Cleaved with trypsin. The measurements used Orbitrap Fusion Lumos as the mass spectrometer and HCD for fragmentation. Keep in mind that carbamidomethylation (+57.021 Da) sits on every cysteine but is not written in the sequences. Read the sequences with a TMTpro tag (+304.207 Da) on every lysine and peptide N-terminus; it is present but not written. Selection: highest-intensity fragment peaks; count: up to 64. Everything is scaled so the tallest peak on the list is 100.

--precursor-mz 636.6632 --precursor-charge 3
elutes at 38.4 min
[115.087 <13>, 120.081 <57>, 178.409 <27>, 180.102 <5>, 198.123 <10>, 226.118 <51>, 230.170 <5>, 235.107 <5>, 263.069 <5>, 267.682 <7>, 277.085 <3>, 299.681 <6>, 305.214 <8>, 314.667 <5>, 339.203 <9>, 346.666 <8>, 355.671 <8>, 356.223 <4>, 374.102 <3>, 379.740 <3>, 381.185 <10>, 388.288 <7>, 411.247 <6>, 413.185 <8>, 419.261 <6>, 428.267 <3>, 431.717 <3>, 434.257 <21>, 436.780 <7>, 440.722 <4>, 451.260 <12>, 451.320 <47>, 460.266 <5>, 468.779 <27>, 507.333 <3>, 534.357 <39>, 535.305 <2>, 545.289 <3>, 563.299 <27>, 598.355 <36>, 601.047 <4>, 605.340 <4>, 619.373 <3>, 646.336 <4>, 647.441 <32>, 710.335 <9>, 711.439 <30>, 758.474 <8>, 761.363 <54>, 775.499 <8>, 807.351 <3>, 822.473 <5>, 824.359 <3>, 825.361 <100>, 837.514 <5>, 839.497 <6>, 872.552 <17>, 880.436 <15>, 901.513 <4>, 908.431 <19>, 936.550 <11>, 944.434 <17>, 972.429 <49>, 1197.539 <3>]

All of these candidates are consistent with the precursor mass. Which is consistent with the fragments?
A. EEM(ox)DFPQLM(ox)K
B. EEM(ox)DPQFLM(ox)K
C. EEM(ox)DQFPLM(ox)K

A fits best.

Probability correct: 99%
Fragment assignments:
- 825.361: b4
- 120.081: immonium F
- 761.363: b4-64
- 226.118: internal PQ
- 972.429: b5
- 451.320: y1
- 534.357: y2-64
- 598.355: y2
- 647.441: y3-64
- 711.439: y3
- 468.779: y5(2+)
- 563.299: b2
- 434.257: b1
- 908.431: b5-64
- 944.434: a5
- 872.552: y5-64
- 936.550: y5
- 198.123: internal PQ-28
- 339.203: internal PQL
- 710.335: b3
- 305.214: cleaved tag
- 775.499: y4-64
- 436.780: y5-64(2+)
- 267.682: y2-64(2+)
- 839.497: y4
- 299.681: y2(2+)
- 460.266: y5-17(2+)
- 263.069: internal M(ox)D
- 822.473: y4-17
- 356.223: y3(2+)
- 646.336: b3-64
- 807.351: b4-18
- 1197.539: b7
- 545.289: b2-18
- 277.085: internal EM(ox)
- 535.305: a2